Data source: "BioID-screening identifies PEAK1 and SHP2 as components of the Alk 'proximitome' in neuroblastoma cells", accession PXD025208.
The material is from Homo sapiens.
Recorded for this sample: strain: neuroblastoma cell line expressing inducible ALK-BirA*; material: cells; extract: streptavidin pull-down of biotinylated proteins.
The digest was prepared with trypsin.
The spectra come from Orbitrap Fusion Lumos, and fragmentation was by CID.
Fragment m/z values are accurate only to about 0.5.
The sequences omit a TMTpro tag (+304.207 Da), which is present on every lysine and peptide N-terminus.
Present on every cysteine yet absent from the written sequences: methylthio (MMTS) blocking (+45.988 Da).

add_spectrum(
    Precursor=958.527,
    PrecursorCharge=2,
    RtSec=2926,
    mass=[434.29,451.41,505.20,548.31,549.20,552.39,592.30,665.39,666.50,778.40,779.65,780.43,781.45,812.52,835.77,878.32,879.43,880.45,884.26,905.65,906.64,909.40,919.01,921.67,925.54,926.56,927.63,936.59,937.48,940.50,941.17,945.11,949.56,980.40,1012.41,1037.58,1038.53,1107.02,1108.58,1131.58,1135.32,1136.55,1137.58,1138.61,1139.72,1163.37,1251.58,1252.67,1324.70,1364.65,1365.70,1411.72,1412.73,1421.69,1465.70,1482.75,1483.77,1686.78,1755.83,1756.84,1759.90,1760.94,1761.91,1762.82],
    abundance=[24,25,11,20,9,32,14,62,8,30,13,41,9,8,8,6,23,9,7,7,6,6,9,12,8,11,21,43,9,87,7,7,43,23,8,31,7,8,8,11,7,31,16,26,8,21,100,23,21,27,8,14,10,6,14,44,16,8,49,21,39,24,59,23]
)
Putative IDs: {"EASGETTGVDITK": "99%"}
PTMs: only the fixed ones
Molecular formula: C69[13C]14H140N16[15N]4O30
Calculated mass: 1915.0395 Da
Matched intensity: 59%
Protein match: Zinc finger CCCH domain-containing protein 11A (ZC3H11A, O75152)
Residues: 541-553
Neutral mass: 1915.039 Da
Order not shown by the fragments: G4-E5, G8-V9
Fragment matches: 434.29: b1 or y1-NH3, 451.41: y1, 505.20: b2, 552.39: y2, 592.30: b3, 665.39: y3, 666.50: y3 13C, 778.40: b5, 780.43: y4, 781.45: y4 13C, 879.43: b6 or y5, 936.59: y6, 937.48: y6 13C, 949.56: precursor-H2O²⁺, 980.40: b7, 1037.58: y7, 1038.53: y7 13C, 1108.58: a9, 1136.55: b9, 1137.58: b9 13C, 1138.61: y8, 1139.72: y8 13C, 1251.58: b10, 1252.67: b10 13C, 1324.70: y10, 1364.65: b11, 1365.70: b11 13C, 1411.72: y11, 1412.73: y11 13C, 1465.70: b12, 1482.75: y12, 1483.77: y12 13C